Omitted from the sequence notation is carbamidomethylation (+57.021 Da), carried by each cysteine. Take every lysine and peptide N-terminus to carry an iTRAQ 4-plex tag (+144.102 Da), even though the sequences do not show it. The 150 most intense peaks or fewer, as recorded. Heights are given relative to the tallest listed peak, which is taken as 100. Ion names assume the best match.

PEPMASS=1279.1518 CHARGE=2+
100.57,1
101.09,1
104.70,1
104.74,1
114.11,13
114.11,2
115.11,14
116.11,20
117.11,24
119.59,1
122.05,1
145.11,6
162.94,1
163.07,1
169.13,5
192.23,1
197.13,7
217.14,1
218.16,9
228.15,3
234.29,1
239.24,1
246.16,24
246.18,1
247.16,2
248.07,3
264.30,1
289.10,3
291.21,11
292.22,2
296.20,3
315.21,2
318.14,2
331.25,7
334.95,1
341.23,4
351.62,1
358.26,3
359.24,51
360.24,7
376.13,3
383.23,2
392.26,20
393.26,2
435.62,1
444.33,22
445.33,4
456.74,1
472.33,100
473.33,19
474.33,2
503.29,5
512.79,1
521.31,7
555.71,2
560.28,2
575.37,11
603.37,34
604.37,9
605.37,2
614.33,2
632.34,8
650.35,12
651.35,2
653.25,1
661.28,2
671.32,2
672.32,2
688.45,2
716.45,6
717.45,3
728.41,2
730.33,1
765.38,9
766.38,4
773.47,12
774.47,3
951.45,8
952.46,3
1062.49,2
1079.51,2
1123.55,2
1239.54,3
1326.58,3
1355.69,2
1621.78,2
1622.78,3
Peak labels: 291.21: y1, 392.26: y2, 521.31: y3, 650.35: y4, 765.38: y5, 951.45: y6, 1079.51: y7, 1239.54: y8, 1326.58: y9, 1621.78: y12, 246.16: b1, 359.24: b2, 472.33: b3, 603.37: b4, 716.45: b5, 773.47: b6, 503.29: y3-H2O, 632.34: y4-H2O, 1062.49: y7-NH3, 341.23: b2-H2O, 218.16: a1, 331.25: a2, 444.33: a3, 575.37: a4, 688.45: a5, 169.13: PV-CO internal, 197.13: PV internal, 248.07: SC internal, 289.10: CQ internal, 296.20: PVV internal, 318.14: GYP internal, 376.13: SCQ internal, 383.23: PVVS internal, 671.32: PVVSCQ internal, 145.11: whole tag, 114.11: tag reporter, 114.11: tag reporter, 115.11: tag reporter, 116.11: tag reporter, 117.11: tag reporter, 247.16: b1 isotope, 292.22: y1 isotope, 360.24: b2 isotope, 393.26: y2 isotope, 445.33: a3 isotope, 473.33: b3 isotope, 474.33: b3 2nd isotope, 604.37: b4 isotope, 605.37: b4 2nd isotope, 651.35: y4 isotope, 717.45: b5 isotope, 766.38: y5 isotope, 774.47: b6 isotope, 952.46: y6 isotope, 1622.78: y12 isotope
Plausible peptides:
1. TILMIGYPVVSCQWDEETK, 99%
Formula: C109[13C]6H181N25[15N]2O34S2; Error: +1.7 ppm; Share of listed intensity explained: 92%; Bond coverage: 16 of 18; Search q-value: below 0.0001; Neutral mass: 2556.289 Da

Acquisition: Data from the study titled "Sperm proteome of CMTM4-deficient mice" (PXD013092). Material from Mus musculus was analysed. The sample: material: sperm; itraq mix: Cmtm4 knockout and wild type. The enzyme used for digestion was trypsin. Acquisition instrument: Q Exactive.